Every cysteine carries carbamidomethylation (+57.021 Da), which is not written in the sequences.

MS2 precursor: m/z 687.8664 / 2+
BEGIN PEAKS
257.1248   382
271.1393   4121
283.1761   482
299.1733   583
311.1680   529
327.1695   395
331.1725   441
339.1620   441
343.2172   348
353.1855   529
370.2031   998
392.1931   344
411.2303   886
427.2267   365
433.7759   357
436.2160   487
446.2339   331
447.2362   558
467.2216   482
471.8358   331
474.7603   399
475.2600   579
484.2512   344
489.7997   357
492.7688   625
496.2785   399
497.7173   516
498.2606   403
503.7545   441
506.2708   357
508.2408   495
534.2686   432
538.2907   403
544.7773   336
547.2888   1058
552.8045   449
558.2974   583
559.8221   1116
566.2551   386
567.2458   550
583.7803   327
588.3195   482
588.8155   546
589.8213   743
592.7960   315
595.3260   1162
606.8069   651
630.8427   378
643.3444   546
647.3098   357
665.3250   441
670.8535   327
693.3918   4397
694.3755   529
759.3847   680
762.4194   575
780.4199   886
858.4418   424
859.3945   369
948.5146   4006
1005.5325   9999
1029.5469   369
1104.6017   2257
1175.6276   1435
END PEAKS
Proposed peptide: AQAVGPASPGKYTK (confidence 0.99)
Modifications: none; Molecular formula: C61H99N17O19; Monoisotopic mass: 1373.7303 Da; Mass error: -8.8 ppm; Share of listed intensity explained: 66%; Order taken from the database: A1-Q2, P6-A7, P9-K11, Y12-K14
Annotation:
271.1393	b3
283.1761	internal PGK
299.1733	internal QAV
353.1855	b4-NH3
370.2031	b4
411.2303	y3
427.2267	b5
474.7603	y9++
506.2708	b6-H2O
547.2888	internal PGKYT
552.8045	y11++
588.3195	y12++
588.8155	y12++ 13C
595.3260	b7
643.3444	y13-H2O++
665.3250	b8-NH3
693.3918	y6
762.4194	y7-H2O
780.4199	y7
948.5146	y9
1005.5325	y10
1104.6017	y11
1175.6276	y12

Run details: The sample is from Bos taurus. Digest: trypsin. Instrument for these spectra: timsTOF Pro.